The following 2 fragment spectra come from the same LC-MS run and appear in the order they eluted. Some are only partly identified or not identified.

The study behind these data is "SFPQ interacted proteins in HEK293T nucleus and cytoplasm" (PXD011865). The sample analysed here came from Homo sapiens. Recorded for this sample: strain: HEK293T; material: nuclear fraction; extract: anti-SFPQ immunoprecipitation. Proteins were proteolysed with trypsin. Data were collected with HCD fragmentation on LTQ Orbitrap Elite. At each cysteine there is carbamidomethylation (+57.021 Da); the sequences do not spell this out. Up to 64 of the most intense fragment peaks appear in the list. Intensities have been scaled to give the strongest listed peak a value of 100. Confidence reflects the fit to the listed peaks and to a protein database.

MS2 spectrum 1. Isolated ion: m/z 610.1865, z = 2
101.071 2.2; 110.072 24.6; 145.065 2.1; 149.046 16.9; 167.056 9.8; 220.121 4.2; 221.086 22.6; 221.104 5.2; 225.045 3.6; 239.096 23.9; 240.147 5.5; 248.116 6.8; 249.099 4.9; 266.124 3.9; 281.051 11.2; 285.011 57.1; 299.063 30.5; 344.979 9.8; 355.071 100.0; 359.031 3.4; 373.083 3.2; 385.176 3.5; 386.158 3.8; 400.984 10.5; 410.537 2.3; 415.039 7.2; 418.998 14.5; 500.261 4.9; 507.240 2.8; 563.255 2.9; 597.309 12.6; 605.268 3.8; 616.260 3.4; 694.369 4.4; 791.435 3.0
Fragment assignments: no ion series assigned
Best hit: none found

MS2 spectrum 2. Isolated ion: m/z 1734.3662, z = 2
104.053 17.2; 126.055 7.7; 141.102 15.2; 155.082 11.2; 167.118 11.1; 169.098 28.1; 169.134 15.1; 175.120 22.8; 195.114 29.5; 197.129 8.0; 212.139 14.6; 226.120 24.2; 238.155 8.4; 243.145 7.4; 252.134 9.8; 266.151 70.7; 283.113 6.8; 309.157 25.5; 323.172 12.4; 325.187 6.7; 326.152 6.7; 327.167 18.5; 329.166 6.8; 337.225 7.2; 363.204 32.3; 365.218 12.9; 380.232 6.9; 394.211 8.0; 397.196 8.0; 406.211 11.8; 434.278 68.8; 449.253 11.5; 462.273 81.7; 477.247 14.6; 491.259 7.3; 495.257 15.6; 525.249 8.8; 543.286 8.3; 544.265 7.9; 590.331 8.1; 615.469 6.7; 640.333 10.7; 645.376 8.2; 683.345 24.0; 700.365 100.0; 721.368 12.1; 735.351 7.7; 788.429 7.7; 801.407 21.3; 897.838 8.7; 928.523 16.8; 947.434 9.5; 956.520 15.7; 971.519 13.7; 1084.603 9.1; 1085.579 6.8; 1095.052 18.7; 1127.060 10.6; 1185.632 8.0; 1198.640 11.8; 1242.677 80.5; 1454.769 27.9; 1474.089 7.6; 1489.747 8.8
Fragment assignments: 175.120 -> y1 +R, 700.365 -> y6, 801.407 -> y7 +T, 971.519 -> y9 +GL, 1084.603 -> y10 +L, 1185.632 -> y11 +T, 1242.677 -> y12 +G, 1454.769 -> y14 +PD, 1127.060 -> y22 2+, 525.249 -> b6, 721.368 -> b8 +PV, 683.345 -> y6-NH3, 1095.052 -> y22-CH4SO 2+, 226.120 -> int PAG, 252.134 -> int PPG, 266.151 -> int PPA, 323.172 -> int APPG, 325.187 -> int VPAG, 326.152 -> int MPP, 327.167 -> int PAGT, 363.204 -> int PPAP, 365.218 -> int PAPV, 462.273 -> int PPAPV, 495.257 -> int PAGTPA, 104.053 -> imm. M
Best hit: GAMPPAPVPAGTPAPPGPATMM(ox)PDGTLGLTPPTTER (low, 45%); GAMPPAPVPAGTPAPPGPATM(ox)MPDGTLGLTPPTTER (low, 40%)